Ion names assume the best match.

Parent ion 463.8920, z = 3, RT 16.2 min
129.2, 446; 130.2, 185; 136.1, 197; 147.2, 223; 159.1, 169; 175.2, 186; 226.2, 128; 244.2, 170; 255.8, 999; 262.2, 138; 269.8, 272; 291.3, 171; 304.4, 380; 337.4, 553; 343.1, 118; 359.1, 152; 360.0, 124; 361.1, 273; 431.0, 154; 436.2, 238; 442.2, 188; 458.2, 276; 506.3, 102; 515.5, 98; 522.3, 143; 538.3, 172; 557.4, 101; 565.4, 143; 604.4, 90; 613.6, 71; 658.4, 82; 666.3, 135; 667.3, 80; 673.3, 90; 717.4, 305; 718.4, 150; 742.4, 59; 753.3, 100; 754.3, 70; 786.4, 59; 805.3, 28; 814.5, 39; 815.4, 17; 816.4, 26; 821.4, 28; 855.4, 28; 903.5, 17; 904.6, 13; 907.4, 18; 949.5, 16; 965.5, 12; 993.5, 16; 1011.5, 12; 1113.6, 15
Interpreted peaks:
b5++ 337.4
y1-H2O 129.2
y6 717.4
y3 361.1
b4++ 269.8
y1 147.2
b4 538.3
y2-H2O 244.2
y6++ 359.1
y6 M+1 718.4
y2 262.2
b8-H2O++ 506.3
b8++ 515.5
b5 673.3
y5 604.4
b10-H2O++ 613.6
b6 786.4
First choice: MRIHC(diox)LENVDK [good]
Chemical formula: C56H96N18O19S2 | Error: +0.1 ppm | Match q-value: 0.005 | Order not fixed by the main ion series: M1-H4, E7-N8

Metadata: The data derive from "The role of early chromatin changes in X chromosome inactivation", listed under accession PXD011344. The biological source of the sample is Mus musculus. Proteolysis: trypsin. Instrument and fragmentation method: Orbitrap Fusion, HCD. Fragment tolerance: 0.5 m/z.